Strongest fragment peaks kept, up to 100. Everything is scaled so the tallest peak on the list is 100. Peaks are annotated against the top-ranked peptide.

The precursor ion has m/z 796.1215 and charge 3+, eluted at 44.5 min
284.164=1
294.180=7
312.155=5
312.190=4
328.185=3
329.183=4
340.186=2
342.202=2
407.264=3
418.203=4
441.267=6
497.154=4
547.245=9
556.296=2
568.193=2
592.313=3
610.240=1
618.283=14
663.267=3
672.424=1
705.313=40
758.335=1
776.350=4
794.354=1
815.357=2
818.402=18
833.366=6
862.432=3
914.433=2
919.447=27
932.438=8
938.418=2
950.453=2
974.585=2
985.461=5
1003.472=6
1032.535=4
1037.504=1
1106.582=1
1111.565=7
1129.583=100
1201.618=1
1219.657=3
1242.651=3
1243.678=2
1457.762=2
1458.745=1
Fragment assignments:
b8 862.432
b11 +PLE 1201.618
Likeliest peptide: FTSQGELVPLEIVVETILSAIK, probability 0.60
Precursor neutral mass: 2385.343 Da

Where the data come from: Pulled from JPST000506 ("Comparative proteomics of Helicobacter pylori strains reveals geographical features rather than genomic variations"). The sample: organism: Helicobacter pylori. Peptides were generated by digestion with trypsin.